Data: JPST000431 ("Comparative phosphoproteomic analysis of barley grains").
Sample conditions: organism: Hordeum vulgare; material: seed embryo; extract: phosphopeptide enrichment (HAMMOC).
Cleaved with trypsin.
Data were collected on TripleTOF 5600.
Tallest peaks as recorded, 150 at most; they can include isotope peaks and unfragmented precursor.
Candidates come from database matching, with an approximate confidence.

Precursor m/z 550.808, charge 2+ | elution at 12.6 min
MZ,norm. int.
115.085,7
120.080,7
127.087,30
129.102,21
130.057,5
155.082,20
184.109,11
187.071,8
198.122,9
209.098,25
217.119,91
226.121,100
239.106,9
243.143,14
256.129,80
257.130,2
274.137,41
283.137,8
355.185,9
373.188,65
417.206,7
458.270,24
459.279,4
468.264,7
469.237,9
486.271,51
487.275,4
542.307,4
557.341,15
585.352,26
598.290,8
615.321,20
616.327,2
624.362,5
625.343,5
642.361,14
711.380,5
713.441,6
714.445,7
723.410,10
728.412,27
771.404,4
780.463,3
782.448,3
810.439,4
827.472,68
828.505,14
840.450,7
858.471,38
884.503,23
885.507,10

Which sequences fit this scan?
1. NKPQFLVGPT [high]

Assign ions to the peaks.
120.080 imm F, 127.087 int. GP-CO, 155.082 int. GP, 217.119 y2, 226.121 b2-NH3, 243.143 b2, 256.129 y3-H2O, 257.130 y3-H2O 13C, 274.137 y3, 373.188 int. PQF, 468.264 b4, 486.271 int. PQFL, 487.275 int. PQFL 13C, 598.290 b5-NH3, 615.321 b5, 616.327 b5 13C, 642.361 int. PQFLVG, 711.380 b6-NH3, 728.412 b6, 810.439 b7-NH3, 827.472 b7, 840.450 y8-H2O, 858.471 y8, 884.503 b8, 885.507 b8 13C

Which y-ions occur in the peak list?
y2, y3 and y8.

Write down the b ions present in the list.
b2, b4, b5, b6, b7 and b8.